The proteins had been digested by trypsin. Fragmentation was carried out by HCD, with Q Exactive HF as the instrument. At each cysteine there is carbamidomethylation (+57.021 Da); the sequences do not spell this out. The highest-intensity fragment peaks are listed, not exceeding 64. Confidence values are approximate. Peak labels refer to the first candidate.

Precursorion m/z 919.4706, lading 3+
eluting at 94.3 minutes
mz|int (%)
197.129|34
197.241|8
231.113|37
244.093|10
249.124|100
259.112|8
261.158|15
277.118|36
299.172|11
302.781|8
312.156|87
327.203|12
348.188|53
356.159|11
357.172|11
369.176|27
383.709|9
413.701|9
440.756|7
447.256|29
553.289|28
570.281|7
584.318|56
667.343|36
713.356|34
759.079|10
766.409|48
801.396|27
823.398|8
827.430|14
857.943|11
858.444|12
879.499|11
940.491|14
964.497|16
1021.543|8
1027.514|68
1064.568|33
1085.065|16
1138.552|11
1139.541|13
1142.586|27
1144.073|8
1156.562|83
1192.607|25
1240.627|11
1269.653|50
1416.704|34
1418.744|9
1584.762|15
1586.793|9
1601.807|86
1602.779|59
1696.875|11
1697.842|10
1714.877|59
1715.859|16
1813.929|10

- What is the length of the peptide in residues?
  Residue count: 25.

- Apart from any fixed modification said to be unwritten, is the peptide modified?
  Modifications to report: none.

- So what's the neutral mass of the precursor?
  (m/z − 1.00728) × 3 = 2755.390 Da.

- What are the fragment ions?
  261.158 y2 +NK
348.188 y3 +S
447.256 y4 +V
584.318 y5 +H
713.356 y6 +E
940.491 y8 +NL
1027.514 y9 +S
1156.562 y10 +E
1269.653 y11 +L
1416.704 y12 +F
1601.807 y14 +GQ
801.396 y14 2+
1714.877 y15 +L
857.943 y15 2+
1813.929 y16 +V
964.497 y17 2+ +N
1085.065 y20 2+ +GAL
1142.586 y21 2+ +D
1240.627 y23 2+ +PV
827.430 y23 3+
277.118 b2 +EF
1138.552 y10-H2O
1139.541 y10-NH3
570.281 y10-NH3 2+
1584.762 y14-NH3
1696.875 y15-H2O
1697.842 y15-NH3
259.112 b2-H2O
356.159 b3-H2O
249.124 a2
197.129 int PV
244.093 int DGA
299.172 int ALN
312.156 int PVD
327.203 int LNV
369.176 int PVDG
858.444 y15 2+ isotope

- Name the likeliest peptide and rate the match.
    EFPVDGALNVLGQFLESNLEHVSNK, probability 99%